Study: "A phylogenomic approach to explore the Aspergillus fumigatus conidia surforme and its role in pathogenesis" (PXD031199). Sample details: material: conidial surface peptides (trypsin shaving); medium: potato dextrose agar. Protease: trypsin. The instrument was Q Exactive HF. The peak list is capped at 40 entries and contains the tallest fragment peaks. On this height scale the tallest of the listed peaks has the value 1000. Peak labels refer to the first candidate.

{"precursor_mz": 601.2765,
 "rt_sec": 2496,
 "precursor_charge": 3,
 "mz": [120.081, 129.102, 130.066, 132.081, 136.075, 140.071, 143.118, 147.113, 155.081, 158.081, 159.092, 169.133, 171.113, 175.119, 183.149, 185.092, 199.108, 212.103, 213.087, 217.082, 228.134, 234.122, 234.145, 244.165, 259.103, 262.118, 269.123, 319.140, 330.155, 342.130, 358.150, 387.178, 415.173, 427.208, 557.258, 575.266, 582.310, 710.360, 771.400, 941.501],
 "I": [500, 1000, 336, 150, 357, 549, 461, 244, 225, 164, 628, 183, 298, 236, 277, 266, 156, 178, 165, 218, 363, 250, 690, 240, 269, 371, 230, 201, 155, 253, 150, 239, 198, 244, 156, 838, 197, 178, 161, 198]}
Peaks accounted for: y1 +K at 147.113 | y2 +S at 234.145 | y5 +PED at 575.266 | y1-H2O at 129.102 | y5-H2O at 557.258 | b2-H2O at 213.087 | PGG internal at 212.103 | PGGG internal at 269.123 | PED internal at 342.130 | GGGW internal at 358.150 | Imm-W at 159.092
Top candidate: ETPGGGWGGGGWKPEDSK (prob. 0.60)